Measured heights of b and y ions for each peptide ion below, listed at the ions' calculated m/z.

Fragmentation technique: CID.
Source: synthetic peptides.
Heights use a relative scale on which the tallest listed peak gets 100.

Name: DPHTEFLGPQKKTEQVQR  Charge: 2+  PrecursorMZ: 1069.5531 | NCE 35
530.305	1	y4
760.395	2	y6
888.490	2	y7
894.984	6	y15++
963.513	26	y16++
1012.040	100	y17++
1241.696	4	y10
1298.718	8	y11
1411.802	2	y12
1558.870	2	y13

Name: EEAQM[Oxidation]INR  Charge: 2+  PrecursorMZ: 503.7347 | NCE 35
175.119	41	y1
259.092	12	b2
289.162	100	y2
330.130	24	b3
339.174	35	y5++
374.692	29	y6++
402.246	76	y3
439.213	29	y7++
458.188	41	b4
549.281	94	y4
605.224	12	b5
677.340	12	y5
748.377	29	y6
832.351	35	b7

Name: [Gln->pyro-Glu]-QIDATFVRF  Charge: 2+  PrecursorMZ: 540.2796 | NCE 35
166.086	9	y1
225.123	3	b2
284.666	2	y4++
322.187	83	y2
340.150	8	b3
370.708	2	y6++
411.187	26	b4
421.256	44	y3
428.222	10	y7++
457.740	13	b8++
484.764	3	y8++
512.235	100	b5
568.324	83	y4
659.304	18	b6
669.372	40	y5
740.409	6	y6
758.372	74	b7
855.436	2	y7
914.473	54	b8

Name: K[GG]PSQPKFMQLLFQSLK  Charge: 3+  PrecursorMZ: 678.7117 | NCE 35
260.197	4	y2
278.148	2	b4++
311.682	4	y5++
340.198	20	b2
347.229	11	y3
368.224	1	y6++
390.722	4	b6++
424.766	3	y7++
427.230	8	b3
464.256	14	b7++
475.287	16	y4
488.795	5	y8++
529.776	24	b8++
554.315	6	y9++
555.289	44	b4
593.805	23	b9++
622.356	76	y5
627.849	13	y10++
650.348	55	b10++
652.341	26	b5
691.897	6	y11++
706.890	51	b11++
735.440	61	y6
740.423	69	y12++
780.436	30	b6
804.453	14	y13++
844.453	2	b13++
847.969	36	y14++
848.524	100	y7
887.969	19	b14++
896.495	86	y15++
927.505	9	b7
944.511	18	b15++
976.583	25	y8
1058.545	6	b8
1107.623	16	y9
1186.604	1	b9
1254.692	10	y10
1479.839	2	y12

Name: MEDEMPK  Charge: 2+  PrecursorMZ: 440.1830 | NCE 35
147.113	1	y1
244.166	15	y2
261.090	32	b2
375.206	6	y3
376.117	9	b3
504.249	8	y4
505.160	6	b4
619.276	100	y5
636.200	5	b5
748.318	60	y6

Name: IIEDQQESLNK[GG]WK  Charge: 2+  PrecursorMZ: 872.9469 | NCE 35
333.192	29	y2
356.218	8	b3
471.245	14	b4
573.799	4	y8++
575.330	36	y3
599.304	12	b5
637.828	11	y9++
689.373	78	y4
695.341	36	y10++
706.854	3	b11++
727.362	23	b6
759.863	100	y11++
799.894	8	b12++
802.457	26	y5
816.405	77	y12++
856.405	36	b7
889.489	79	y6
943.437	13	b8
1018.532	56	y7
1056.521	14	b9
1146.590	33	y8
1170.564	11	b10
1274.649	20	y9
1389.676	22	y10
1412.702	25	b11
1518.718	13	y11
1598.781	13	b12

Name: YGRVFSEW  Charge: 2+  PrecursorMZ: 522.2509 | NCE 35
205.097	41	y1
334.140	3	y2
355.685	1	b6++
377.193	5	b3
412.208	3	y6++
420.206	9	b7++
421.172	10	y3
476.262	8	b4
568.240	8	y4
623.330	29	b5
667.309	3	y5
710.362	17	b6
823.410	2	y6
839.405	100	b7
880.431	2	y7

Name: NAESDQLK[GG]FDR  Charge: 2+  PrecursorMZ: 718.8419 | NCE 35
290.146	19	y2
315.130	24	b3
402.162	9	b4
437.214	100	y3
460.751	1	y6++
500.738	16	b8++
517.189	9	b5
518.265	5	y7++
561.781	19	y8++
626.302	58	y9++
631.786	1	b10++
645.247	15	b6
661.820	88	y10++
679.352	81	y4
758.332	23	b7
792.436	38	y5
920.495	31	y6
1000.469	42	b8
1035.522	26	y7
1122.554	82	y8
1147.538	12	b9
1251.596	19	y9
1262.565	14	b10

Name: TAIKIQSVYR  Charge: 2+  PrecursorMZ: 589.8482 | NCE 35
173.092	2	b2
175.119	4	y1
286.176	7	b3
338.182	5	y2
371.727	6	b7++
414.271	8	b4
421.261	1	b8++
437.251	7	y3
447.264	49	y7++
502.792	7	b9++
503.806	46	y8++
524.283	24	y4
527.355	25	b5
539.324	11	y9++
652.341	57	y5
655.414	8	b6
742.446	4	b7
765.425	100	y6
841.514	5	b8
893.520	37	y7
1004.578	5	b9
1006.604	7	y8

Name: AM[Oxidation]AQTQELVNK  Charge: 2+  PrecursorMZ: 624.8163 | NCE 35
219.080	18	b2
261.156	34	y2
290.117	11	b3
301.679	1	y5++
360.224	27	y3
418.175	15	b4
473.308	21	y4
515.780	4	y9++
519.223	8	b5
589.298	16	y10++
602.351	56	y5
647.282	11	b6
730.409	22	y6
776.324	16	b7
831.457	49	y7
889.408	26	b8
959.516	30	y8
988.477	58	b9
1030.553	100	y9
1102.520	15	b10

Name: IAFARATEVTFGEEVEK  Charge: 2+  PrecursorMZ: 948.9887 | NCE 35
276.155	4	y2
332.197	2	b3
375.224	20	y3
403.234	1	b4
430.735	1	b8++
480.269	1	b9++
504.266	20	y4
519.261	2	y9++
530.793	2	b10++
559.335	19	b5
583.782	1	y10++
604.327	2	b11++
630.372	6	b6
632.838	5	b12++
633.309	9	y5
634.306	2	y11++
669.825	3	y12++
690.330	39	y6
697.359	6	b13++
731.420	20	b7
747.875	6	y13++
761.880	15	b14++
783.394	10	y14++
811.415	2	b15++
837.399	45	y7
856.928	23	y15++
860.462	100	b8
875.936	5	b16++
892.447	10	y16++
938.447	41	y8
959.531	73	b9
1037.515	40	y9
1060.579	57	b10
1166.558	14	y10
1207.647	74	b11
1264.668	23	b12
1267.605	12	y11
1338.642	23	y12
1393.711	62	b13
1494.743	7	y13
1522.754	73	b14
1565.781	4	y14
1621.822	67	b15
1712.849	2	y15
1750.865	48	b16

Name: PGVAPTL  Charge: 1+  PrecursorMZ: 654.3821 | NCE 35
233.150	9	y2
254.150	20	b3
325.187	67	b4
330.202	100	y3
401.239	30	y4
422.240	11	b5
500.308	2	y5
523.287	20	b6
557.329	2	y6

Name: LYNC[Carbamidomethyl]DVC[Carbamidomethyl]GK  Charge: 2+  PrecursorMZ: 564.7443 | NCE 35
204.134	4	y2
277.155	18	b2
364.165	14	y3
391.198	5	b3
426.671	17	y7++
463.233	7	y4
508.202	14	y8++
551.228	3	b4
578.260	9	y5
666.255	4	b5
738.291	21	y6
765.324	5	b6
852.334	100	y7
925.354	5	b7
1015.397	6	y8